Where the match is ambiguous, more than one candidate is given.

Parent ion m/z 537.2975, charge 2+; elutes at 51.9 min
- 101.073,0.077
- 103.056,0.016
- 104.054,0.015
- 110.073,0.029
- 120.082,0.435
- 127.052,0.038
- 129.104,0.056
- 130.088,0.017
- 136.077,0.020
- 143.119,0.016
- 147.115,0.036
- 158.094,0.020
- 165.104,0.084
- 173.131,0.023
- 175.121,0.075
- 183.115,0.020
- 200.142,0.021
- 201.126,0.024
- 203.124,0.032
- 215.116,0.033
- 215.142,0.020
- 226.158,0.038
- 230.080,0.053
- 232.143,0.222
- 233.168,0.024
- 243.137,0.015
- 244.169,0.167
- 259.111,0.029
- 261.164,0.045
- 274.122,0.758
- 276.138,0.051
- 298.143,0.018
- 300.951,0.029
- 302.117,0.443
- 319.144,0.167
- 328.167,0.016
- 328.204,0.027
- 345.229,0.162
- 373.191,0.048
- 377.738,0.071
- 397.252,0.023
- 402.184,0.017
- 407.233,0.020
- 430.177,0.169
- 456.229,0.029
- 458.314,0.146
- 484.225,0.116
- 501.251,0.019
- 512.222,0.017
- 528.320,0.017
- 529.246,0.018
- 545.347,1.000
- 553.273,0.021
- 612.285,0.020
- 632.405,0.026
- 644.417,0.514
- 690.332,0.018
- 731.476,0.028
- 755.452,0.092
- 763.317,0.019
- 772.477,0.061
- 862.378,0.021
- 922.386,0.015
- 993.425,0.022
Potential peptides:
- D[-18.0106]GFQVSLIGR, probability 85%
Theoretical neutral mass: 1072.5665 Da | Bond coverage: 7 of 9
Assignments: 545.35 y5+; 274.12 a3+; 644.42 y6+; 302.12 b3+; 120.08 imm. F; 232.14 y2+; 430.18 b4+; 345.23 y3+; 458.31 y4+; 755.45 y7-NH3+; 101.07 imm. Q; 175.12 y1+; 377.74 y7-H2O++; 772.48 y7+; 276.14 internal FQ; 127.05 a2+; 215.12 y2-NH3+; 328.20 y3-NH3+; 201.13 internal SL; 173.13 internal SL-CO; 183.12 internal SL-H2O; 158.09 y1-NH3+; 501.25 a5+; 529.25 b5+; 402.18 a4+; 528.32 y5-NH3+; 512.22 b5-NH3+

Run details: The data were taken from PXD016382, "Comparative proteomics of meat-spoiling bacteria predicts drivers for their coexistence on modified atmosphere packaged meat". Conditions of this sample: material: bacterial cells; medium: meat simulation medium; time: exponential growth phase. The protease used was trypsin. Data were collected with HCD fragmentation on Q Exactive HF-X.